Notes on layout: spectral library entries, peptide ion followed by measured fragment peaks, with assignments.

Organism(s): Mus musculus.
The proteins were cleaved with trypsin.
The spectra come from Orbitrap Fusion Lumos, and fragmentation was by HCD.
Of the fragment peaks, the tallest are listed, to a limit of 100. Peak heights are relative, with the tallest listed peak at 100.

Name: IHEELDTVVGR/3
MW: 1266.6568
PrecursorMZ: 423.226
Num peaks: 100
133.043 2
136.039 1
136.076 2
138.066 1
155.118 2
157.097 3 int(VG)
157.108 1 y1-H2O
158.092 19 y1-NH3
166.061 24
166.066 1
171.076 2
171.149 6 int(VV-CO)
172.108 7
173.092 4
173.128 13 int(TV-CO)
175.119 40 y1
178.134 6
178.201 10
182.092 1
183.113 2 int(TV-H2O)
183.149 4
189.087 2 int(DT-CO)
190.119 1
194.092 1
197.103 2
197.128 4
198.087 3
199.071 3 int(DT-H2O)
199.144 2 int(VV)
201.123 4 int(TV)
206.129 1
211.144 2
215.114 25 y2-NH3
217.082 3 int(DT)
221.103 1
223.155 11 a2
229.118 2 int(LD)
230.170 6
231.097 2 int(EE-CO)
232.140 37 y2
232.149 1
234.124 19
239.114 5 int(HE-CO)
241.082 3 int(EE-H2O)
248.181 2
249.098 6 int(HE-H2O)
251.150 52 b2
259.092 3 int(EE)
267.109 20 int(HE)
270.145 5
271.177 1
277.094 1
295.104 3
296.171 2
298.140 3 int(DTV-H2O)
306.119 2
312.155 2
314.182 12 y3-NH3
316.150 1 int(DTV)
324.130 1
331.209 100 y3
354.166 1 int(EEL-H2O)
360.130 2
362.183 4 b3-H2O
372.177 2 int(EEL)
376.276 10
378.141 16 int(HEE-H2O)
380.193 35 b3
389.691 2
395.240 1
396.151 13 int(HEE)
406.136 2
427.208 1
430.277 23 y4
441.197 1
463.230 2
475.344 4
481.240 7 a4
487.298 3
491.225 3 b4-H2O
509.235 30 b4
531.325 11 y5
570.240 1
576.313 1
578.258 1
588.242 2
594.325 3 a5
596.267 1
604.309 1 b5-H2O
606.252 2
622.319 5 b5
624.262 9
628.340 5 y6-H2O
635.374 5
646.352 4 y6
689.289 1
707.298 4
725.310 2
737.346 7 b6
820.381 2 b7-H2O
P(correct): 99%

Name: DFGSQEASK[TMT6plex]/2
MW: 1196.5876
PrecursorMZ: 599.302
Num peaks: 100
120.081 14 immonium F
144.077 3
145.061 6 int(GS)
173.150 1
175.086 5
176.159 2
178.197 2
178.204 16
181.061 2
190.086 2
195.077 2
198.087 4 int(SQ-H2O)
199.071 2
205.097 2 int(FG)
213.087 2
216.098 9 int(SQ)
217.097 3
230.113 2 int(QE-CO)
230.170 24 cleaved tag
235.108 79 a2
240.098 4 int(QE-H2O)
241.082 7
244.093 1
245.092 2 b2-H2O
255.109 7 int(GSQ-H2O)
258.108 6 int(QE)
263.103 31 b2
273.119 3 int(GSQ)
274.119 1
292.128 1 a3
302.113 4 b3-H2O
310.103 2
312.119 2
313.114 1
313.244 2
319.128 1
319.141 2
320.124 18 b3
327.128 2 int(SQE-H2O)
328.114 3
329.145 3 int(QEA)
339.130 1
345.140 3 int(SQE)
361.150 1
367.124 3
371.135 1
375.274 1
376.276 39 y1
378.216 3
378.708 2
384.151 2
387.221 12 y5-H2O^2+
389.145 6 b4-H2O
399.150 2
402.161 2 int(GSQE)
402.178 1
404.451 2
406.172 3
407.156 5 b4
412.162 1
425.740 2
427.287 1
430.173 1
438.162 2
445.297 3 y2-H2O
450.735 2
463.308 85 y2
500.178 1
504.333 2
509.910 2
510.245 2
515.267 1
516.334 3 y3-H2O
517.205 2 b5-H2O
529.260 1
534.345 100 y3
559.214 1
567.351 6
645.376 18 y4-H2O
646.247 2 b6-H2O
663.387 77 y4
663.432 1
673.370 1
755.424 2
756.408 5
773.433 3 y5-H2O
774.419 24 y5-NH3
791.445 21 y5
825.428 2
860.468 1 y6-H2O
878.476 9 y6
899.477 1
917.486 3 y7-H2O
918.470 3 y7-NH3
935.498 14 y7
978.588 1
991.578 1
1039.565 2
1040.566 4
1042.583 3
P(correct): 99%

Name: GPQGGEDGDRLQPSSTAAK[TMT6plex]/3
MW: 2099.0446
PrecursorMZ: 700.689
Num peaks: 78
133.550 2
134.293 2
135.541 2
137.071 2 b2-H2O
140.843 2
148.369 2
155.081 14 b2
157.097 2 int(PS-CO)
172.108 6
178.197 5
178.204 56
185.092 4 int(PS)
209.650 3
215.604 2
217.469 2
226.118 4 int(PQ)
230.170 13 cleaved tag
232.471 2
236.937 2
248.103 3
258.006 2
261.767 3
265.129 4 b3-H2O
283.140 3 b3
295.216 2
298.116 3
315.456 2
317.960 3
371.261 2
376.275 15 y1
386.973 3
407.148 3
411.128 2
447.312 24 y2
517.262 4
518.349 19 y3
570.299 3
619.397 13 y4
635.868 3 y10-NH3^2+
643.328 4
644.383 19 y10^2+
668.840 3
676.004 4
687.269 4
706.428 12 y5
730.406 56 y12^2+
732.225 3
787.919 16 y13^2+
793.460 10 y6
818.652 3
852.443 4 y14^2+
872.506 3 y7-H2O
880.952 27 y15^2+
890.513 43 y7
900.412 4
900.951 7 y16-NH3^2+
909.462 100 y16^2+
911.392 3
928.410 6
956.466 3
964.490 7 y17-H2O^2+
964.978 37 y17-NH3^2+
973.491 26 y17^2+
978.485 3
1018.574 5 y8
1028.472 3
1039.444 10
1131.655 6 y9
1182.549 4 a12
1183.279 3
1210.545 7 b12
1299.595 3
1305.683 4
1606.787 4
1659.787 7
1660.782 7
1663.795 7
1992.224 3
P(correct): 99%

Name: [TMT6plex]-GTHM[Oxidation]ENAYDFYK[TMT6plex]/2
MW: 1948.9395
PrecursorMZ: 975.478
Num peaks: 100
136.076 2 immonium Y
155.126 2
159.133 2
173.150 2
176.160 2
178.198 2
178.205 5
186.153 2
188.159 3
221.103 2
230.170 38 cleaved tag
239.114 2
259.197 2 a1
260.205 2
273.213 2
287.192 8 b1
301.244 1
304.218 2
344.213 3
360.245 12 a2
370.229 3 b2-H2O
376.276 27 y1
388.240 19 b2
398.168 2
453.277 3
461.733 2
479.293 2
481.272 3
497.304 46 a3
507.288 3 b3-H2O
525.299 27 b3
539.339 19 y2
564.345 1
580.341 3
600.778 3
608.335 11 b4-CH4SO
672.334 2 b4
683.368 2
686.408 51 y3
709.383 5
737.378 14 b5-CH4SO
749.862 4
754.404 3
784.407 2 y4-NH3
801.375 2 b5
801.434 16 y4
813.316 4
823.426 4
851.421 22 b6-CH4SO
852.410 1
871.950 3
894.463 8
900.460 12
907.959 2
912.460 3
914.475 1
915.417 3 b6
921.463 3
922.458 15 b7-CH4SO
934.473 8
943.478 100 parent-CH4SO^2+
958.462 2
964.498 18 y5
967.965 5
1035.535 12 y6
1057.526 6
1085.521 10 b8-CH4SO
1089.545 4
1102.547 2
1114.517 2
1132.552 3 y7-NH3
1149.578 12 y7
1182.538 3
1183.522 4
1200.548 42 b9-CH4SO
1203.587 6
1218.596 4
1260.611 7 y8-H2O
1264.545 4 b9
1275.617 5
1278.620 13 y8
1304.599 3
1319.622 5
1344.621 2
1347.617 10 b10-CH4SO
1353.555 1
1361.657 21 y9-CH4SO
1472.701 6
1482.686 4
1498.713 6 y10-CH4SO
1510.679 6 b11-CH4SO
1528.691 4
1599.766 2 y11-CH4SO
1656.785 5
1709.809 2
1710.799 5
1713.809 5
1727.821 18
1730.831 12
1731.829 15
P(correct): 99%

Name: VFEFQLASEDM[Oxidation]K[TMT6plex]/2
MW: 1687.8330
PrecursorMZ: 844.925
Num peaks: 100
120.081 57 immonium F
165.102 8
178.198 4
178.205 11
185.128 2
197.129 4
210.025 2
213.160 2
214.155 4
219.149 60 a2
224.139 2
230.170 30 cleaved tag
231.113 17
242.150 6
247.144 51 b2
249.123 17
258.091 5
259.108 17
260.205 4
273.213 6
276.134 35
277.118 36
287.212 3
288.236 4
294.145 2
296.161 2
301.244 7
313.187 4 int(QLA)
315.207 3
330.270 2
331.165 2
332.109 2 int(SED)
341.218 2
344.197 3
348.192 3 a3
358.177 2 b3-H2O
372.192 3
376.187 28 b3
376.276 32 y1
378.181 2
387.167 18 int(EFQ-H2O)
389.219 7 int(FQL)
405.177 12 int(EFQ)
424.187 9 int(FEF)
432.289 2
441.213 4
444.249 4
455.229 3
459.313 64 y2-CH4SO
463.308 3
478.234 2
491.303 2
495.261 3 a4
500.250 3
504.246 3
518.262 4 int(EFQL)
523.256 4 b4
523.311 19 y2
534.345 4
552.245 6 int(FEFQ)
574.340 30 y3-CH4SO
588.092 3
588.310 2
638.338 11 y3
647.429 4
651.314 2 b5
665.329 2
685.371 5
703.382 21 y4-CH4SO
746.497 3
754.393 2
764.398 2 b6
767.381 8 y4
772.404 5
789.418 2
790.414 84 y5-CH4SO
831.438 2
834.428 3
836.402 4
854.412 28 y5
860.451 2
861.451 100 y6-CH4SO
907.440 3 y6-H2O
910.426 3
913.473 2
925.449 33 y6
956.523 5
974.535 65 y7-CH4SO
1020.526 2 y7-H2O
1027.557 2
1038.533 16 y7
1084.581 5
1085.567 14
1102.593 16 y8-CH4SO
1141.603 2
1149.565 2 y8-NH3
1166.591 4 y8
1214.627 2
1249.661 11 y9-CH4SO
1378.706 4 y10-CH4SO
P(correct): 99%

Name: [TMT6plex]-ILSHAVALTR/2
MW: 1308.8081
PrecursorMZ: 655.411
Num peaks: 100
155.081 8
158.092 3 y1-NH3
166.061 3
173.150 4
175.119 17 y1
178.199 12
178.206 12
186.153 3
188.159 3
199.071 21
209.140 3
217.082 3
220.108 2
224.103 5
225.098 3
230.170 62 cleaved tag
237.135 9
239.114 6
242.114 8
249.098 3
252.098 53
259.140 6 y2-NH3
267.109 12
270.109 30
276.167 6 y2
296.135 5 int(SHA)
315.260 20 a1
326.721 12
331.713 3
332.192 4
338.183 3 int(LSH)
340.719 26
343.254 20 b1
350.203 45
350.217 2
362.240 3
366.178 7
376.237 37 b5^2+
376.276 11
381.141 81
389.214 3
389.251 3 y3
395.204 3 int(SHAV)
399.151 58
399.738 5
409.220 5 int(LSHA)
411.774 4
425.771 18 b6^2+
433.297 83
456.281 4
456.338 15 b2
460.289 4 y4
461.290 19 b7^2+
484.240 9
508.288 4
512.236 21
513.016 3
513.266 4
513.517 6
525.360 3 b3-H2O
530.278 3
543.370 20 b3
544.283 9
544.330 10
559.355 7 y5
562.340 98
579.326 7
611.303 4
630.394 11 y6
643.351 4
646.407 4 parent-H2O^2+
652.434 4 a4
662.419 3 b4-H2O
664.365 3
680.429 14 b4
681.079 2
692.409 4
699.399 100
723.471 4 a5
748.362 6
751.466 18 b5
767.452 14 y7
798.467 48
822.540 3 a6
850.534 11 b6
854.484 26 y8
911.550 6
921.571 11 b7
967.568 52 y9
1034.656 5 b8
1040.595 3
1080.652 16
1134.668 6
1137.677 4
1138.661 3
1151.688 29
1152.687 48
1154.581 4
1154.699 23
1155.696 51
P(correct): 99%